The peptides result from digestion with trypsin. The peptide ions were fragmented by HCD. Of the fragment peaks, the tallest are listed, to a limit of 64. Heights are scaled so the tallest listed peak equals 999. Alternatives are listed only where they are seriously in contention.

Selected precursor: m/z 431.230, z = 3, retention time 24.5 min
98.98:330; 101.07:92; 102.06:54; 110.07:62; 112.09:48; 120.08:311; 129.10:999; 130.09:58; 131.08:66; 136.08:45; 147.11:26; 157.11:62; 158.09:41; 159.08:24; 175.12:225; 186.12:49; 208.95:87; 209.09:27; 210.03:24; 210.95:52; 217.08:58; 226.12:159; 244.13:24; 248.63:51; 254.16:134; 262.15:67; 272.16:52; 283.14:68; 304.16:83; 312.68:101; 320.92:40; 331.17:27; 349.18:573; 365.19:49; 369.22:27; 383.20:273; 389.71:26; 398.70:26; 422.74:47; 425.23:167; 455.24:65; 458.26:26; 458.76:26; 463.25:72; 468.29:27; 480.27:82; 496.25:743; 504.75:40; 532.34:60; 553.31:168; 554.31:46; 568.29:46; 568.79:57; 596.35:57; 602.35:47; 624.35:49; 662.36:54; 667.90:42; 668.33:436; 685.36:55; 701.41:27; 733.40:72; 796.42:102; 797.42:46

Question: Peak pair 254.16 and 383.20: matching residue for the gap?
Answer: The gap is 129.04, which matches glutamate (E), residue mass 129.04.

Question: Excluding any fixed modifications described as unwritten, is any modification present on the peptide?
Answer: No.

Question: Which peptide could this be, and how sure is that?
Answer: RPEIGDKFSSR
Estimated confidence: confident

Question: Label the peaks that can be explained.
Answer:
- imm E, 102.06
- imm R-NH3, 112.09
- imm F, 120.08
- y1-H2O, 157.11
- y1-NH3, 158.09
- y1, 175.12
- internal-DK, 244.13
- y4 2+, 248.63
- b2, 254.16
- y2, 262.15
- y5-NH3 2+, 304.16
- y5 2+, 312.68
- y3-H2O, 331.17
- y3, 349.18
- b3-H2O, 365.19
- b3, 383.20
- b7-H2O 2+, 389.71
- y7 2+, 398.70
- parent-H2O 3+, 425.23
- y8 2+, 455.24
- b8-H2O 2+, 463.25
- y4, 496.25
- b5, 553.31
- y10 2+, 568.29
- y10 2+ 13C, 568.79
- y5, 624.35
- b6, 668.33
- b7, 796.42

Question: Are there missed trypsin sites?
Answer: After K7; 1 in total.

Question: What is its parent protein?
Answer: DNA-directed RNA polymerase III subunit RPC2 (POLR3B, Q9NW08), residues 890 to 900.